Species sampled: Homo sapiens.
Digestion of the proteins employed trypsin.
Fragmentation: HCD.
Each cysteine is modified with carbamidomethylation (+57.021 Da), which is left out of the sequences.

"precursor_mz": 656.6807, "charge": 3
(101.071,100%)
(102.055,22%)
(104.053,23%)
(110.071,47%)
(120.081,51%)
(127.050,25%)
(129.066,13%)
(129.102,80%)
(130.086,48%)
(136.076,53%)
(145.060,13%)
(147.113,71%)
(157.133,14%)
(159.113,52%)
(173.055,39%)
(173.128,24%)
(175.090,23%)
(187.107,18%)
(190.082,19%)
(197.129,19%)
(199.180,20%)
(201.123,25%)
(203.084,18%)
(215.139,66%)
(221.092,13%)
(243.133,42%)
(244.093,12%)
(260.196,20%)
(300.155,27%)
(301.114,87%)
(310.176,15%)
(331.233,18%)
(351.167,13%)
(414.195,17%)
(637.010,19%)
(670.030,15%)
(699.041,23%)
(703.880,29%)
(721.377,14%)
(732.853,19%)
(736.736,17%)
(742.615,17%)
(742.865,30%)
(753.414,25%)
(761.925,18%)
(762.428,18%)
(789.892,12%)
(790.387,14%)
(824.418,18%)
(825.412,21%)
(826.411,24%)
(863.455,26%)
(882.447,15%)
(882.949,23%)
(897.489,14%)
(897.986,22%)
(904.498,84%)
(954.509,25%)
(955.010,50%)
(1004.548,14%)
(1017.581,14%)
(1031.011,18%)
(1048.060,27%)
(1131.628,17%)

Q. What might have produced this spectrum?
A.
1. LEGYVGFANLPNQVYRK (0.98)

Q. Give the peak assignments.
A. 147.113 -> y1, 904.498 -> y7, 1017.581 -> y8, 1131.628 -> y9, 703.880 -> y12++, 753.414 -> y13++, 863.455 -> y15++, 243.133 -> b2, 300.155 -> b3, 129.102 -> y1-H2O, 130.086 -> y1-NH3, 215.139 -> a2, 101.071 -> immonium Q, 102.055 -> immonium E, 120.081 -> immonium F, 136.076 -> immonium Y

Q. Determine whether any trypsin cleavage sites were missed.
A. Count: 1. Location: after R16.

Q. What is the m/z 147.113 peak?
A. m/z 147.113 is y1: the last residue (K), charge 1+.

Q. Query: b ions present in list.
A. b2 and b3.

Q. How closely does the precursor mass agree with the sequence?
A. The computed m/z is 656.6828; the error is therefore -3.2 ppm.